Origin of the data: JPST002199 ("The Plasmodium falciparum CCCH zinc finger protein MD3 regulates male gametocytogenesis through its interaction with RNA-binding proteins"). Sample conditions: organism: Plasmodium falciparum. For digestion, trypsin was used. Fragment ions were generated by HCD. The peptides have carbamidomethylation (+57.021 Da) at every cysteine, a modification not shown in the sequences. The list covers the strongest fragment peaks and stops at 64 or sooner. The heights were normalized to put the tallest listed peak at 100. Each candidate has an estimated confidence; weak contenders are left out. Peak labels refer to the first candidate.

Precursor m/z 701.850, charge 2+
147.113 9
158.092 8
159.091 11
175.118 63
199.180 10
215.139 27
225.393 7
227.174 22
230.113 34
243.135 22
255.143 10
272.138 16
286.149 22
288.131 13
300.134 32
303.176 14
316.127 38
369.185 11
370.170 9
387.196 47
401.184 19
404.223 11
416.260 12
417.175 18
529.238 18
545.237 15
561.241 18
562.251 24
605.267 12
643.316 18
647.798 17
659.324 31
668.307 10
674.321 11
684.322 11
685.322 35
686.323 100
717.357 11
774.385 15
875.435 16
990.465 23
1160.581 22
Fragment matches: 175.118 [y1]; 416.260 [y4]; 717.357 [y6]; 774.385 [y7]; 875.435 [y8]; 990.465 [y9]; 1160.581 [y11]; 243.135 [b2]; 686.323 [b7]; 158.092 [y1-NH3]; 215.139 [a2]; 159.091 [Imm-W]
ID: LEGLDTGWDALGR, very high
Mods: none
Cleavages seen: 7 of 12
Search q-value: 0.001
Precursor neutral mass: 1401.685 Da
Order taken from the database: L1-E2, G3-L4, W8-D9, A10-G12